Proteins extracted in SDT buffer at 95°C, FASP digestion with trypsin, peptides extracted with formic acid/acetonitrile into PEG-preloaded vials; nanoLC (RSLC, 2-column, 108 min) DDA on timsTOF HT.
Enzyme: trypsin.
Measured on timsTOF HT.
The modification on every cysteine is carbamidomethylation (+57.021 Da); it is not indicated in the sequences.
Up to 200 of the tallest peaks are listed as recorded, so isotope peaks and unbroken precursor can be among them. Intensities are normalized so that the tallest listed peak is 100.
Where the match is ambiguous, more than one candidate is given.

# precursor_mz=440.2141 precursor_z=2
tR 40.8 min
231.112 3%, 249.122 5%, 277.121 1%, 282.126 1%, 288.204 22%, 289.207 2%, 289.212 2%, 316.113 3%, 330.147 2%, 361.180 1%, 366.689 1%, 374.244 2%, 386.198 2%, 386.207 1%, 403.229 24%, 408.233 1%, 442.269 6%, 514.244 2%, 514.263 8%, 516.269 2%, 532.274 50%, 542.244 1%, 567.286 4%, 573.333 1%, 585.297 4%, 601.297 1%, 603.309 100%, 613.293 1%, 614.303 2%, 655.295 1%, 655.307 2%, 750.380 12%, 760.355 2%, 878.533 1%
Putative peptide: EFAEDIR
Assignment confidence: 99%
Modifications: none; Chemical formula: C38H58N10O14; Intensity explained: 86%; Backbone bonds with an ion: 5 of 6; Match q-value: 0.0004; Measured neutral mass: 878.414 Da; Residues the ladder does not order: I6-R7
What each peak is:
603.309 y5
532.274 y4
403.229 y3
288.204 y2
750.380 y6
514.263 y4-H2O
249.122 a2
585.297 y5-H2O
316.113 int(AED)
330.147 b3-H2O
289.207 y2 M+1
366.689 y6-H2O++
277.121 b2
386.207 y3-NH3